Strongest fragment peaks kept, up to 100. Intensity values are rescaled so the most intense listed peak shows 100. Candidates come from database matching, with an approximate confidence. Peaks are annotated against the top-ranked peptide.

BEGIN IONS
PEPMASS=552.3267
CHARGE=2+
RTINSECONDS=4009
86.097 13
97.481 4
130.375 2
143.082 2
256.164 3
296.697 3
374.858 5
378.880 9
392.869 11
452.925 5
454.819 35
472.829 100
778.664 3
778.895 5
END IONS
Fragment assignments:
- b2, 143.08
- b3, 256.16
- immonium L/I, 86.10
Best match: AALLDNVLFK
Estimated confidence: 60%
Observed mass: 1102.639 Da

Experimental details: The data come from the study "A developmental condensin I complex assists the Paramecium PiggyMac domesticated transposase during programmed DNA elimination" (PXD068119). The biological material was derived from Paramecium tetraurelia. The peptides result from digestion with trypsin. Spectra were acquired on timsTOF Pro 2.